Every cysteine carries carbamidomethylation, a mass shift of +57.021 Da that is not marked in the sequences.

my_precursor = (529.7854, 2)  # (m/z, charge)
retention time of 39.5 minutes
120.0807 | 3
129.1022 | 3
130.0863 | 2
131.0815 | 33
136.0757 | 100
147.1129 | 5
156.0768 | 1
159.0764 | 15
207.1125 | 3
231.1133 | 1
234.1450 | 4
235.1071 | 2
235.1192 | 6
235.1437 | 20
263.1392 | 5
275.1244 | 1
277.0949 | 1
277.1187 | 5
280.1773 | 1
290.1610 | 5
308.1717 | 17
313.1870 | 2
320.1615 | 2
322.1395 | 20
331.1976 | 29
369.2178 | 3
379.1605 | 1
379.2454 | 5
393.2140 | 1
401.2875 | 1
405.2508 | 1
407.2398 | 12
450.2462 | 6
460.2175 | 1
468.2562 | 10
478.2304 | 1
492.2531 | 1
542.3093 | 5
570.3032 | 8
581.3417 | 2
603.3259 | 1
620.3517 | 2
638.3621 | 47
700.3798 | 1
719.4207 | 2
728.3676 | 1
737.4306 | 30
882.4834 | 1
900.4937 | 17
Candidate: SAYVGIHPSK
Match probability: 0.99
PTMs: none | Error: +0.6 ppm | Explained intensity: 91% | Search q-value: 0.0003 | From protein: 60S ribosomal protein L26 (LOC113505833, A0A7E5WUF4) | Taxon: Trichoplusia ni | Precursor neutral mass: 1057.556 Da | Peptide ends: one end was not made by the enzyme | Residues whose order the peaks leave open: S1-A2
Peak labels: 147.11 = y1; 234.15 = y2; 331.20 = y3; 468.26 = y4; 581.34 = y5; 638.36 = y6; 737.43 = y7; 369.22 = y7++; 900.49 = y8; 159.08 = b2; 322.14 = b3; 478.23 = b5; 728.37 = b7; 129.10 = y1-H2O; 130.09 = y1-NH3; 313.19 = y3-H2O; 450.25 = y4-H2O; 620.35 = y6-H2O; 719.42 = y7-H2O; 882.48 = y8-H2O; 460.22 = b5-H2O; 131.08 = a2; 700.38 = a7; 207.11 = internal-AY-CO; 235.11 = internal-AY; 235.12 = internal-HP; 235.14 = internal-YV-CO; 263.14 = internal-YV; 308.17 = internal-GIH; 320.16 = internal-YVG; 407.24 = internal-VGIH; 136.08 = Y immonium

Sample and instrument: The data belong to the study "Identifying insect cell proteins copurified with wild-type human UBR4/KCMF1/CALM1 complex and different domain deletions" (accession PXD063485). Sample species: Trichoplusia ni. Sample conditions: strain: High Five cells; material: purified recombinant human UBR4/KCMF1/CALM1 complex with copurified insect proteins; extract: HisTrap affinity and size-exclusion purification. Proteins were digested with trypsin. Spectra were acquired by HCD fragmentation; the instrument was Orbitrap Exploris 480.